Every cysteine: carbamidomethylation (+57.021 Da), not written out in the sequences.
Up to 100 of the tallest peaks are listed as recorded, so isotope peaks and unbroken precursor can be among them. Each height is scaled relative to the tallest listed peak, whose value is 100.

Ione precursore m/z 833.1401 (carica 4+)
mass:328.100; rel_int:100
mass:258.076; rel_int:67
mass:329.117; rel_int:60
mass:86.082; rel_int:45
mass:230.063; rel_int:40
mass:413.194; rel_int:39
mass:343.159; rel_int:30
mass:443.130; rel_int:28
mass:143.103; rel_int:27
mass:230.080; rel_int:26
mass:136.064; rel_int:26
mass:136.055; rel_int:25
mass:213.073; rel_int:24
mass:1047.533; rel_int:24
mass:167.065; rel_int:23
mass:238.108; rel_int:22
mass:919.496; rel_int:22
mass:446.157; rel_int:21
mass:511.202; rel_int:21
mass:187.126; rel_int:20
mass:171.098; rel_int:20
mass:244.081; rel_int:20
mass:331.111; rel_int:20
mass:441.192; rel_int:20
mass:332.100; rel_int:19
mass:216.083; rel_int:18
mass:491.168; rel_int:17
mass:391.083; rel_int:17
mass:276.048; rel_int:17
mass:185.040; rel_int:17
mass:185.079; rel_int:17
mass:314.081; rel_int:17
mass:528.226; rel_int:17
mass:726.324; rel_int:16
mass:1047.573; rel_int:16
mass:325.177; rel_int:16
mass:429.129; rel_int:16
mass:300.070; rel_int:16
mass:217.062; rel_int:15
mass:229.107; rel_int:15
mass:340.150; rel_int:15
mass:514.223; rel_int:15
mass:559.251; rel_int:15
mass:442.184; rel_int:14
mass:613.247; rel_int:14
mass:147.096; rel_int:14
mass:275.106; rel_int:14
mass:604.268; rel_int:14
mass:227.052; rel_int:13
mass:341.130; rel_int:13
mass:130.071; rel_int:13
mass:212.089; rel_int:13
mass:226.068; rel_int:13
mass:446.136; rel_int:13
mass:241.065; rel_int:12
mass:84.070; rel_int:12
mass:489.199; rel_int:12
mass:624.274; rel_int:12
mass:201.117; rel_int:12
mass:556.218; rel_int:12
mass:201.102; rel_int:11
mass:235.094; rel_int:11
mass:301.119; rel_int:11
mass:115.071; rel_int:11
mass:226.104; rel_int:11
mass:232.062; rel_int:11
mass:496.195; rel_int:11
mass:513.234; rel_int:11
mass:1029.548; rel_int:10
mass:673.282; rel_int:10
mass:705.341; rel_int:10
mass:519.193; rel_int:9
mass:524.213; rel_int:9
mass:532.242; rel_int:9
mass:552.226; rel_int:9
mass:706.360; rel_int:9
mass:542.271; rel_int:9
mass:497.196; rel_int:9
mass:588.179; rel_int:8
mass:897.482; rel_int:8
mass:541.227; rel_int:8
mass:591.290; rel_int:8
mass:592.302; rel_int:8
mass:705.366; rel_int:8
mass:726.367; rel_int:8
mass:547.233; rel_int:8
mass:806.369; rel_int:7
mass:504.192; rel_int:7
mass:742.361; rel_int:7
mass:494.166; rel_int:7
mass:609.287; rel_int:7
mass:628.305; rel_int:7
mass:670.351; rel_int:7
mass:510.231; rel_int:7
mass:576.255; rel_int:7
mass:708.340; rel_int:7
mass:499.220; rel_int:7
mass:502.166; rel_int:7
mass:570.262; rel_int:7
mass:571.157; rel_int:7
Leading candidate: AVDPDDIYSQDCDIYAPCALGATINDDTIK (60%); anything else (40%)
Interpreted peaks: 613.247 [b6]; 705.341 [y6]; 726.324 [b7]; 1047.533 [y10]

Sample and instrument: Organism(s): Bacillus subtilis. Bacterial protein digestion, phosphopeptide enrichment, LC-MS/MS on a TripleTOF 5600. Sample conditions: extract: phosphopeptide enrichment. The sample was digested using trypsin. Instrument = TripleTOF 5600.